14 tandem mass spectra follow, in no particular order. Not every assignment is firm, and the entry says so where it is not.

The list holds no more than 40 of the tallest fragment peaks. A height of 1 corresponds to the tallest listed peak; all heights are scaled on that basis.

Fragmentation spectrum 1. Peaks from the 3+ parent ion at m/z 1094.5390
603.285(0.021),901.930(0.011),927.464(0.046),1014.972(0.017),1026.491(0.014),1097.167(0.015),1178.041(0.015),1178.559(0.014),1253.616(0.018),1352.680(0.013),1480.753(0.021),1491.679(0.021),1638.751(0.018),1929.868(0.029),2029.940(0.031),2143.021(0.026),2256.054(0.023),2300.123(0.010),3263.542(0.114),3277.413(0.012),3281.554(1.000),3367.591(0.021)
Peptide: SHIRTDDVHAKDNTRPGANSPEM[Oxidation]WSEAIK isolated at M+3, probability 0.20; or SHIRTDDVHAKDNTRPGAN[Deamidated]SPEM[Oxidation]WSEAIK isolated at M+2, probability 0.15; or SHIRTDDVHAKDN[Deamidated]TRPGANSPEM[Oxidation]WSEAIK isolated at M+2, probability 0.10
A deamidated peptide is hard to tell from a heavier isotope of the unmodified one.
Measured neutral mass: 3280.595 Da (M+3 peak)
Fragment assignments (first sequence):
1178.041,y21^2+

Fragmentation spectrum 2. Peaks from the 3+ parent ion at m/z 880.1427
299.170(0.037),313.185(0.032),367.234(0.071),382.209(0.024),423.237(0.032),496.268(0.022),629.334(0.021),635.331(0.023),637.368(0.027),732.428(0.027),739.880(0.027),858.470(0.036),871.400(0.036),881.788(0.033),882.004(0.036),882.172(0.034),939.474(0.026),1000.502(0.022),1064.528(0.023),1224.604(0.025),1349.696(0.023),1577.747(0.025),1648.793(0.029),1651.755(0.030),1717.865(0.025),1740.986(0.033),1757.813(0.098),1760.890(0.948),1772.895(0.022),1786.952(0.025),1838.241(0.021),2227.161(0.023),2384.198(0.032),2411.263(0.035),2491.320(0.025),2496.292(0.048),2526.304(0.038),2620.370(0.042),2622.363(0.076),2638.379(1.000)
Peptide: no reliable match
Measured neutral mass: 2637.406 Da

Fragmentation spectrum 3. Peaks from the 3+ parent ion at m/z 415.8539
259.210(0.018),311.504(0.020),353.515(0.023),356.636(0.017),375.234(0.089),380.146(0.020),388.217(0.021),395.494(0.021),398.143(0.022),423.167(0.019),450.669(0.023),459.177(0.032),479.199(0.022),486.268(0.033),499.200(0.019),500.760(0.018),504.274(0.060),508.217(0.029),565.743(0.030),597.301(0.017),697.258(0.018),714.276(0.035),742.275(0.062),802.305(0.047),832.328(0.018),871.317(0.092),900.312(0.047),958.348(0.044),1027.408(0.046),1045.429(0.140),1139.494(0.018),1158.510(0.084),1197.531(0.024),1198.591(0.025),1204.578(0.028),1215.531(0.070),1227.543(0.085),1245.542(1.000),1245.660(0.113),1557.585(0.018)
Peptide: SLKDMEESIR, carrying a calcium ion in place of two protons (+37.947 Da) at an undetermined site, probability 0.90
Measured neutral mass: 1244.540 Da
Fragment assignments:
375.234,y3
486.268,y4-H2O
504.274,y4
714.276,a6
742.275,b6
802.305,y6
871.317,b7
900.312,y7-NH3
958.348,b8
1027.408,y8-H2O
1045.429,y8
1158.510,y9
1245.542,parent

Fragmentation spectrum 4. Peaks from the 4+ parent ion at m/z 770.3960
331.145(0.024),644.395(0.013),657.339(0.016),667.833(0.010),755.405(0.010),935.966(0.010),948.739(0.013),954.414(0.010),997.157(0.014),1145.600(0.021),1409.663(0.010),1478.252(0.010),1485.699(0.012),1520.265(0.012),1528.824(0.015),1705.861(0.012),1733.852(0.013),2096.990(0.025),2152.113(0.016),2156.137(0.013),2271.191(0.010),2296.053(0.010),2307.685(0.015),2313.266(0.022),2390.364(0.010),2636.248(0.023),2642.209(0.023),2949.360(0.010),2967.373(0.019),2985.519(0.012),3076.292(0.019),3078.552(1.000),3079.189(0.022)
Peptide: no reliable match
Measured neutral mass: 3077.555 Da

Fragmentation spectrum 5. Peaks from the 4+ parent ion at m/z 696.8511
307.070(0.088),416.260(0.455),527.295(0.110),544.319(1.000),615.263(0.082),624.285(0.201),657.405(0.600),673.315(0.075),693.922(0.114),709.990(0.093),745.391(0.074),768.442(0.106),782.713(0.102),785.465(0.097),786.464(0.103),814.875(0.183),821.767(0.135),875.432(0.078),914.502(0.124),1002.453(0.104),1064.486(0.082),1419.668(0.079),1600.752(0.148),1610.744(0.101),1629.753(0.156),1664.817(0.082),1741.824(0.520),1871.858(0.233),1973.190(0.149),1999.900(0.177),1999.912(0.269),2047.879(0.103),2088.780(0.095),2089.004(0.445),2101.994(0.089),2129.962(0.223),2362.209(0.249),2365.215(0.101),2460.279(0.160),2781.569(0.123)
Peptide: YC[Carbamidomethyl]VQLSQIQAQISALEEQLQQIR plus a potassium ion in place of a proton (+37.956 Da), site not determined, probability 0.40
Measured neutral mass: 2783.375 Da
Fragment assignments:
416.260,y3
527.295,y4-NH3
544.319,y4
657.405,y5
768.442,y6-NH3
785.465,y6
914.502,y7
1999.912,b17
2362.209,y20

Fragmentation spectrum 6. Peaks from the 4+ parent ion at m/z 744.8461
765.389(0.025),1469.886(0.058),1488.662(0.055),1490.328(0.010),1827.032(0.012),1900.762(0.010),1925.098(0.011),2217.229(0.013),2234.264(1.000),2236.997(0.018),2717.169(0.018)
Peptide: FISDKDASIVGFFDDSFSEAHSEFLK plus a potassium ion in place of a proton (+37.956 Da), site not determined, probability 0.30
Measured neutral mass: 2975.355 Da
Fragment assignments:
1488.662,parent^2+
1900.762,y16
2717.169,b24

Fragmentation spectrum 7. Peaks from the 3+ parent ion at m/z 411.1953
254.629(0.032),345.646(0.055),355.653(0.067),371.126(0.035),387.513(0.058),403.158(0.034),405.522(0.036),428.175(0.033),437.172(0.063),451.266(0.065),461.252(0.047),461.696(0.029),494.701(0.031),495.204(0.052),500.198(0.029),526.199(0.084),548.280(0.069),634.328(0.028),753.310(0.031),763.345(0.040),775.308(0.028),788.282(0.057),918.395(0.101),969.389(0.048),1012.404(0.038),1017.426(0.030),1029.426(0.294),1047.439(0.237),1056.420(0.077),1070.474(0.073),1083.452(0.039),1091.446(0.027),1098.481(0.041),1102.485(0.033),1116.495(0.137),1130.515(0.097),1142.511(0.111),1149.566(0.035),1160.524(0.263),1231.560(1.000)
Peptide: ALELDSNLYR plus a potassium ion in place of a proton (+37.956 Da), site not determined, probability 0.90
Measured neutral mass: 1230.564 Da
Fragment assignments:
387.513,y9^3+
403.158,y6^2+
405.522,parent-NH3^3+
451.266,y3
548.280,y4-NH3
634.328,y5-H2O
788.282,y6-NH3
918.395,y7
1029.426,y8-H2O
1047.439,y8
1142.511,y9-H2O
1160.524,y9
1231.560,parent

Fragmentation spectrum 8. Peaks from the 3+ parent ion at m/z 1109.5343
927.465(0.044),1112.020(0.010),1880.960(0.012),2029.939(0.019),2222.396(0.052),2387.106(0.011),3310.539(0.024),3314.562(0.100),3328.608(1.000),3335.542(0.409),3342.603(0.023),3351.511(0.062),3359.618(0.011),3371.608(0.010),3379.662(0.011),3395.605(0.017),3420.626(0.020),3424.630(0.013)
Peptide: DLAEIGIAVGNNDVKQPEGTGM[Oxidation]IDEEFTVAR + a sodium ion in place of a proton (+21.982 Da) (site open), probability 0.25; or SGSVNNNWIDLYMWVEETVARFQSPNIR isolated at M+1, probability 0.15
More than one sequence is compatible with the scan.
Measured neutral mass: 3325.581 Da
Fragment assignments (first sequence): no assignments

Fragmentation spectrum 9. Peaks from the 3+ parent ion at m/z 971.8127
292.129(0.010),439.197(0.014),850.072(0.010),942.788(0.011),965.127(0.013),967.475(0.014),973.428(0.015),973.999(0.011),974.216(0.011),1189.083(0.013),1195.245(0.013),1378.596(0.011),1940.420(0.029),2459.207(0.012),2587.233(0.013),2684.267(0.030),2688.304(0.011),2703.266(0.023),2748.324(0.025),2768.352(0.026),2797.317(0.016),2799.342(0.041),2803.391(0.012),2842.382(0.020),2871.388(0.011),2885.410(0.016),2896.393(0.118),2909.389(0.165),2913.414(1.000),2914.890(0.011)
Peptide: AAAAAQGGGGGEPRRTEGVGPGVPGEVEMVK, carrying a sodium ion in place of a proton (+21.982 Da) at an undetermined site, probability 0.30; or EFPYPC[Carbamidomethyl]YDPATREGDLKLLQLMEK, probability 0.05
More than one sequence is compatible with the scan.
Measured neutral mass: 2912.416 Da
Fragment assignments (first sequence):
2842.382,y30
2913.414,parent

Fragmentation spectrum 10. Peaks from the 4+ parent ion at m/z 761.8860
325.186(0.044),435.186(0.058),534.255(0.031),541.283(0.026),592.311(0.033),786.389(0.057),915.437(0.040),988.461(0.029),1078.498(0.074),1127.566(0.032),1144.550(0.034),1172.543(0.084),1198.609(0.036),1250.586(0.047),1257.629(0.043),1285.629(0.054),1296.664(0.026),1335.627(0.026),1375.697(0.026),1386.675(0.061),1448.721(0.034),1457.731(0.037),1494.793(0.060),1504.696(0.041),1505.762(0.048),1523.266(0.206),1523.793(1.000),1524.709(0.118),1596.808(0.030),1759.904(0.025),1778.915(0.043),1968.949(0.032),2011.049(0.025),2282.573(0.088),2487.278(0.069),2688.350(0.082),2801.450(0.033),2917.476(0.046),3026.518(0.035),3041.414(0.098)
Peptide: GADINAPDKHH[Oxidation]ITPLLSAVYEGHVSC[Carbamidomethyl]VK, probability 0.15; or GADINAPDKH[Oxidation]HITPLLSAVYEGHVSC[Carbamidomethyl]VK, probability 0.15
Positional isomers that this scan does not fully resolve.
Measured neutral mass: 3043.515 Da
Fragment assignments (first sequence):
592.311,y5
786.389,y7
915.437,y8
1078.498,y9
1144.550,a11
1172.543,b11
1257.629,a12
1285.629,b12
1335.627,y12
1386.675,b13
1448.721,y13
1596.808,b15
1759.904,y16
1778.915,b17-H2O
2688.350,y24
2801.450,y25

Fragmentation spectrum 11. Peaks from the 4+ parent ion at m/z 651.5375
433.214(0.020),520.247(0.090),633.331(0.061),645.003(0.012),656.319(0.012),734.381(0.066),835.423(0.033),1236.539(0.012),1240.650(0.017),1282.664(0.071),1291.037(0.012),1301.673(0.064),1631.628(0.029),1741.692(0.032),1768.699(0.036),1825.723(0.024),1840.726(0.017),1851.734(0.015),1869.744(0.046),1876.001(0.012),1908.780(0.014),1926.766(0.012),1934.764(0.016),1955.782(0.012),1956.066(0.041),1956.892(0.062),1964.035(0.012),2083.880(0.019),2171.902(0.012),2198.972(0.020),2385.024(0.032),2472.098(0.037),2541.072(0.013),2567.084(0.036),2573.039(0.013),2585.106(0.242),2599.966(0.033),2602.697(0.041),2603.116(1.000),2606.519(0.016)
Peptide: MSGEC[Carbamidomethyl]APNVSVSVSTSHTTISGGGSR with a potassium ion in place of a proton (+37.956 Da); the site is not settled, probability 0.40
Measured neutral mass: 2602.121 Da
Fragment assignments:
433.214,y5
520.247,y6
633.331,y7
734.381,y8
835.423,y9
1236.539,y25^2+
1631.628,b16
1768.699,b17
1851.734,b18-H2O
1869.744,b18
2083.880,b20
2385.024,y24
2472.098,y25
2603.116,parent

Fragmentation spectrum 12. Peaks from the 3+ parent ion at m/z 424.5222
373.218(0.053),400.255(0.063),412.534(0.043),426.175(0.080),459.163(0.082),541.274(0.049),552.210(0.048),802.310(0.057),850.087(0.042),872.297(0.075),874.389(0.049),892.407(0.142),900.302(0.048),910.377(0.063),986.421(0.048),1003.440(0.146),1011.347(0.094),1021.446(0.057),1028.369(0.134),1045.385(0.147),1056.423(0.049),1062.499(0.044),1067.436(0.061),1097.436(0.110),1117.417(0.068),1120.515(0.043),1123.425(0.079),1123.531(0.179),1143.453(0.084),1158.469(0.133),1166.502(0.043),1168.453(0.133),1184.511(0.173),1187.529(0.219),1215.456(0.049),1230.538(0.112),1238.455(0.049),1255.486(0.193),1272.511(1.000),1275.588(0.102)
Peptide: SYEPLEDPGVK, carrying a calcium ion in place of two protons (+37.947 Da) at an undetermined site, probability 0.40
Measured neutral mass: 1270.545 Da
Fragment assignments:
400.255,y4
872.297,b7
874.389,y8-H2O
892.407,y8
1003.440,y9-H2O
1021.446,y9
1166.502,y10-H2O
1184.511,y10

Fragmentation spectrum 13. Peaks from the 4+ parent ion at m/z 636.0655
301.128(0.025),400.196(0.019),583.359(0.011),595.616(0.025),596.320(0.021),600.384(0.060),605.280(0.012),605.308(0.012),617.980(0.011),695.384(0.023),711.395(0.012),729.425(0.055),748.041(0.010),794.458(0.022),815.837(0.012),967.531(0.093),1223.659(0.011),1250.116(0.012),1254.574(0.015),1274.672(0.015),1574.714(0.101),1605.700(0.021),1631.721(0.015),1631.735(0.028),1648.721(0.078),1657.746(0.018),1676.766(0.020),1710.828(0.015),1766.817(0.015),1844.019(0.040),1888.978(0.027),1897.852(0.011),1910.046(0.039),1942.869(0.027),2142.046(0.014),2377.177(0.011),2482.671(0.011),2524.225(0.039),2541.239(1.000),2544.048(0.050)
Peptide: YHVPVVVVPEGSASDTHEQAILR and a calcium ion in place of two protons (+37.947 Da), position not fixed by the fragments, probability 0.40
Measured neutral mass: 2540.233 Da
Fragment assignments:
301.128,b2
400.196,b3
583.359,y5-NH3
596.320,b5
600.384,y5
695.384,b6
729.425,y6
794.458,b7
967.531,y8
1574.714,b15
1631.721,y15-NH3
1648.721,y15
1657.746,b16-H2O
2142.046,y20
2541.239,parent

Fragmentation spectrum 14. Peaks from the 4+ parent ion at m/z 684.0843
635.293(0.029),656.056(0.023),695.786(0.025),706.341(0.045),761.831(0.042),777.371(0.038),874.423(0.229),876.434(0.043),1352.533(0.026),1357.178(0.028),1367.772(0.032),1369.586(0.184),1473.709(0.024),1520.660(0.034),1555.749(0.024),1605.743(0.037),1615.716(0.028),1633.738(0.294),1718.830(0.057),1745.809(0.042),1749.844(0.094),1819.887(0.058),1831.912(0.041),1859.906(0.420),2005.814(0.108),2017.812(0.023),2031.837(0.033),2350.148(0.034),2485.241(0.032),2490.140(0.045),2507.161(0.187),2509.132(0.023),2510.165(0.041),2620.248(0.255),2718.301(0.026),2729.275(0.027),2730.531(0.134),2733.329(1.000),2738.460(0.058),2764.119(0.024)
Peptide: LIC[Carbamidomethyl]C[Carbamidomethyl]DILDVLDKHLIPAANTGESK with a calcium ion in place of two protons (+37.947 Da); the site is not settled, probability 0.40
Measured neutral mass: 2732.308 Da
Fragment assignments:
635.293,y6
706.341,y7
777.371,y8
874.423,y9
1605.743,a13
1615.716,b13-H2O
1633.738,b13
1831.912,a15
1859.906,b15
2490.140,y22-NH3
2507.161,y22
2620.248,y23
2733.329,parent

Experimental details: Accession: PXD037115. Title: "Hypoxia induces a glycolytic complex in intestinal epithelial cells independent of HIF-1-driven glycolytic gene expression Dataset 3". The sample was taken from Homo sapiens. Digestion: trypsin. Measurements were performed with Q Exactive as the instrument. Note that fragments of known charge are reported as if singly charged.